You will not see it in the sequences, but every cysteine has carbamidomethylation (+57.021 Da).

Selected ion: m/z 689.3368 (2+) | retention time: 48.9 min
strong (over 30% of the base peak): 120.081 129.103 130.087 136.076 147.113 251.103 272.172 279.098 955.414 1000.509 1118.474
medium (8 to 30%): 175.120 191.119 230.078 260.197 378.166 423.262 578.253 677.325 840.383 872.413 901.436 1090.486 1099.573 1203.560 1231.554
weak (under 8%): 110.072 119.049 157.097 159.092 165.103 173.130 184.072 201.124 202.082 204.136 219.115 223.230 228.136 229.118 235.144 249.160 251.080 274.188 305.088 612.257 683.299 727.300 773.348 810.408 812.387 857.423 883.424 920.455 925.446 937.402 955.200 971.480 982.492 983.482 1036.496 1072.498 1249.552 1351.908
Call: no reliable match
Neutral mass: 1376.659 Da

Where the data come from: The analysed material came from Sordaria macrospora. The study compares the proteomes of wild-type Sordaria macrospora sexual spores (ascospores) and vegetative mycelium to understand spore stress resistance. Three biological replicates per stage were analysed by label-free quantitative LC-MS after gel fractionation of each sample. Recorded for this sample: genotype: wild type; medium: SWG medium. Proteins were cut into peptides with trypsin. Fragmentation by HCD; spectra measured on Q Exactive HF.